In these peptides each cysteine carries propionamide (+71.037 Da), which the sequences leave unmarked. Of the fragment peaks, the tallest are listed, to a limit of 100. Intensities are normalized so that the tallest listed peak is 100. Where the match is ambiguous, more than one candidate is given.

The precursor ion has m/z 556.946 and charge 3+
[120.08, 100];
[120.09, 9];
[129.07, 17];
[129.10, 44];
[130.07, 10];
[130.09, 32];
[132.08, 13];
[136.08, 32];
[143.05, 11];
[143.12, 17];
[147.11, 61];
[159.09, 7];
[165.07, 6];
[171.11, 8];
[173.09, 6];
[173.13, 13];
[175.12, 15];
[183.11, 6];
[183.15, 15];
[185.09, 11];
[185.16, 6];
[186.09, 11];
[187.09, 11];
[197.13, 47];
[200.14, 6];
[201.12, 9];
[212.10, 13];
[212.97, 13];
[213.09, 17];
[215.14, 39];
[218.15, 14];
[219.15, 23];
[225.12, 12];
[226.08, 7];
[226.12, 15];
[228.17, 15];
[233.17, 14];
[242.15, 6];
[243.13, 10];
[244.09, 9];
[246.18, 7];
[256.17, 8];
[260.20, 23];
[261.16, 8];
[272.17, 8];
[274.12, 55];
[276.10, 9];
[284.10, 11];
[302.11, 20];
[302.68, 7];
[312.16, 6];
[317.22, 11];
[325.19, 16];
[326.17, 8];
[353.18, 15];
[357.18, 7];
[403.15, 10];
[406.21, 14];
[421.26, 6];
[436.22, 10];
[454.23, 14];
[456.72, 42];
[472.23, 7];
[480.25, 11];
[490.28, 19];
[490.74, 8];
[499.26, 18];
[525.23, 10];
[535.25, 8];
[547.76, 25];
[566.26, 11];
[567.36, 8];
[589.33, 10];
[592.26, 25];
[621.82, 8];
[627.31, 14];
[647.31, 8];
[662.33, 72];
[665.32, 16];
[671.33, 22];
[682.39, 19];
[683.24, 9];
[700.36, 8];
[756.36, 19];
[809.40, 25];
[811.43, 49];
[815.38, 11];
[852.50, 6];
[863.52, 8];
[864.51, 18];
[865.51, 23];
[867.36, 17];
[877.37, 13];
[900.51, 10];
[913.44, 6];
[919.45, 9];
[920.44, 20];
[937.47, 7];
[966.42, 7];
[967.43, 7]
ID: EIQTLM(ox)QFGDTEIK (confident, 99%)
Modifications: oxidation on M6
Chemical formula: C72H117N17O26S
Bonds covered: 7 of 13
From protein: Heat shock 70 kDa protein 12A (HSPA12A, A0AAA9RXG1)
Location: 658-671
Protein's organism: Bos taurus
Residues the ladder does not order: E1-I2, Q3-T4, L5-M6, G9-E12
Peak labels:
ion	m/z
immonium F	120.08
y1-H2O+	129.10
y1-NH3+	130.09
y1+	147.11
a2+	215.14
b2-H2O+	225.12
b2+	243.13
y2+	260.20
b3-H2O+	353.18
internal-GDTE	403.15
b4-H2O+	454.23
b4+	472.23
y6+	662.33
y7+	809.40
y8-H2O+	919.45
y8-NH3+	920.44
y8+	937.47

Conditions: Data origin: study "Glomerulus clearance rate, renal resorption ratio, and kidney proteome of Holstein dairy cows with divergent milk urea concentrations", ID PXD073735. The sample analysed here came from Bos taurus. Recorded for this sample: strain: German Holstein; material: kidney cortex and medulla; medium: total mixed ration, 15% crude protein. Enzyme used for proteolysis: trypsin. These spectra were measured on Q Exactive HF.